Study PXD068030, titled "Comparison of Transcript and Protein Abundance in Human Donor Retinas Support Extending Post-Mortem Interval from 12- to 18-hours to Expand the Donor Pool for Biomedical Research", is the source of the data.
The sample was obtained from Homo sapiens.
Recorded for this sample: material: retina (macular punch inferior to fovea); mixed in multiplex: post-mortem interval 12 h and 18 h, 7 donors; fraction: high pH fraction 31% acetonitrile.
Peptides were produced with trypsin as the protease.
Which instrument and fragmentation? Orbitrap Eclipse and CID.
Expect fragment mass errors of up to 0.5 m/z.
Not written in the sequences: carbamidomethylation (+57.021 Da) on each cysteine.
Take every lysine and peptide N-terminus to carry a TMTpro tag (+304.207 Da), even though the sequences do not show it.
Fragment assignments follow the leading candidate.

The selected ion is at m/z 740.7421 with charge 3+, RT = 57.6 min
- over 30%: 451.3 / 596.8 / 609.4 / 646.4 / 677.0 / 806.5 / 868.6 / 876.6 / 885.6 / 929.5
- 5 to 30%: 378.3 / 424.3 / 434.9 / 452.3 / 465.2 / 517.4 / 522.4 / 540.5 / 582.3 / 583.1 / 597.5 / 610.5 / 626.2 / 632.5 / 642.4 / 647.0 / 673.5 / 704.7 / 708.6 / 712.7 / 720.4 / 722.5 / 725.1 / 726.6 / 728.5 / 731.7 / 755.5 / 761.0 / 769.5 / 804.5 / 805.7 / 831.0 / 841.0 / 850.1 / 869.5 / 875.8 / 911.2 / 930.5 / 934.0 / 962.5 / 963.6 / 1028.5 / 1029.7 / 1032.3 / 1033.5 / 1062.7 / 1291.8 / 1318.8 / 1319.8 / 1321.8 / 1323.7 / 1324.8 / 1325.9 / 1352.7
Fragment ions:
451.3 y1 +K
522.4 y2 +A
609.4 y3 +S
769.5 y4 +C
929.5 y5 +C
1028.5 y6 +V
1352.7 y9 +PNL
677.0 y9++
642.4 b3 +AHE
755.5 b4 +I
378.3 b4++
868.6 b5 +L
434.9 b5++
540.5 b7++ +PN
596.8 b8++ +L
1291.8 b9 +V
646.4 b9++
726.6 b10++ +C
806.5 b11++ +C
850.1 b12++ +S
885.6 b13++ +A
1062.7 b7-NH3
841.0 b12-H2O++
876.6 b13-H2O++
452.3 y1 13C
610.5 y3 13C
869.5 b5 13C
930.5 y5 13C
Top hit: AHEILPNLVCCSAK
Confidence: confident, 99%
Theoretical neutral mass: 2219.2052 Da; Precursor mass error: -0.3 ppm; Intensity explained: 68%; From protein: T-complex protein 1 subunit theta (CCT8, P50990); Protein positions: 139-152; Measured neutral mass: 2219.204 Da; Residues the ladder does not order: A1-E3, P6-N7